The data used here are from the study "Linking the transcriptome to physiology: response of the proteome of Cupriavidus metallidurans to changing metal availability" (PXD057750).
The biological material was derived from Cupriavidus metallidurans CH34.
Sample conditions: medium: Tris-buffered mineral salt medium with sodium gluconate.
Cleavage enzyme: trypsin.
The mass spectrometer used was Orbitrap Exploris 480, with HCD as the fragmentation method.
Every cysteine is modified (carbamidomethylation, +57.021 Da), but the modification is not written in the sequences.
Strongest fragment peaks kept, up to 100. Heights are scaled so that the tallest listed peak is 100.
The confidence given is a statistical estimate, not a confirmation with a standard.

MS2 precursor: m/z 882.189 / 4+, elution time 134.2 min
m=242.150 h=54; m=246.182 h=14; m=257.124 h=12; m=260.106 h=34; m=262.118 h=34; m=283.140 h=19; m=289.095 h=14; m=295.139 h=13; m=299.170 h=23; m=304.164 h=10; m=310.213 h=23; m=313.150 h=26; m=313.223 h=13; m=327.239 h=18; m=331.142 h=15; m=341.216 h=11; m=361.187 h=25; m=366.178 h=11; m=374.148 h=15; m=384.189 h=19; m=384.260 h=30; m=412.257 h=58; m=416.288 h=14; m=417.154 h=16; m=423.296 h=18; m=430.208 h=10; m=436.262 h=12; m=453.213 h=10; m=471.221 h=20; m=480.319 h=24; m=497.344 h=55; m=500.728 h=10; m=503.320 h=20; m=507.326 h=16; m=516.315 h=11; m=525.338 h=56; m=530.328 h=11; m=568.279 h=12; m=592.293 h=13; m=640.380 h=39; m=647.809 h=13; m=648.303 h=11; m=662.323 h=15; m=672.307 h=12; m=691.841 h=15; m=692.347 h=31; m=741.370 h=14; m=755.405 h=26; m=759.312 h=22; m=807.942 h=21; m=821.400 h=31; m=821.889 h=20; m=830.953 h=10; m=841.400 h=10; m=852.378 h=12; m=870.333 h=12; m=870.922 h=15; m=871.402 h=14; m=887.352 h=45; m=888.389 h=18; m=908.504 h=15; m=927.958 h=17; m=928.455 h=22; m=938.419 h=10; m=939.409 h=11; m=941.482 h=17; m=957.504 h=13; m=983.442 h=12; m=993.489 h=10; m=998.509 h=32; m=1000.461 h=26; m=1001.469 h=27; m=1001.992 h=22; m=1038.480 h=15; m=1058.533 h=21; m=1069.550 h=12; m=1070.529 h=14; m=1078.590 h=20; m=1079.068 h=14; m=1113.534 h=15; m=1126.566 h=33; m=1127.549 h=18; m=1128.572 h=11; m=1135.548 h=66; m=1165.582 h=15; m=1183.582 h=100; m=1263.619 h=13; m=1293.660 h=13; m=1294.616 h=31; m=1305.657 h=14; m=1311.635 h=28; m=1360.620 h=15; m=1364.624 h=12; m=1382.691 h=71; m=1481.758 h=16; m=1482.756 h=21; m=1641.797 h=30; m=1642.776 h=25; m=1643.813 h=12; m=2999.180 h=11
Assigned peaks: 246.182 -> y2+ | 416.288 -> y4+ | 503.320 -> y5+ | 640.380 -> y6+ | 755.405 -> y7+ | 941.482 -> y8+ | 998.509 -> y9+ | 1069.550 -> y10+ | 1126.566 -> y11+ | 1183.582 -> y12+ | 592.293 -> y12++ | 1311.635 -> y13+ | 1382.691 -> y14+ | 691.841 -> y14++ | 1481.758 -> y15+ | 741.370 -> y15++ | 1641.797 -> y16+ | 821.400 -> y16++ | 870.922 -> y17++ | 927.958 -> y18++ | 1001.469 -> y19++ | 1642.776 -> y31++ | 242.150 -> b3+ | 412.257 -> b5+ | 525.338 -> b6+ | 908.504 -> b10+ | 1165.582 -> y12-H2O+ | 1294.616 -> y13-NH3+ | 647.809 -> y13-NH3++ | 1113.534 -> y21-NH3++ | 507.326 -> b6-H2O+ | 384.260 -> a5+ | 497.344 -> a6+ | 257.124 -> int QQ | 260.106 -> int VC | 262.118 -> int FN | 289.095 -> int CQ | 295.139 -> int PNT-H2O | 299.170 -> int VAQ | 313.150 -> int PNT | 331.142 -> int CVA | 341.216 -> int LGLG | 361.187 -> int FNV | 374.148 -> int NVC | 384.189 -> int PNTA | 417.154 -> int CQQ | 471.221 -> int PNTAS | 928.455 -> y18++ iso1 | 1482.756 -> y15+ iso1
Rank 1: ALGLGLPNTASCQQLFNVCVAQGGAGWDHSGLVK [firm, 99%]
Formula: C153H241N45O47S2
Monoisotopic mass: 3524.7293 Da
Explained intensity: 61%
Protein: Tartronate semialdehyde reductase (garR, Q1LMW1)
Location: 249-282
Taxon: Cupriavidus metallidurans
Stretches of unproven order: A1-G3, L4-G5, P7-A10, S11-L15, G31-L32, V33-K34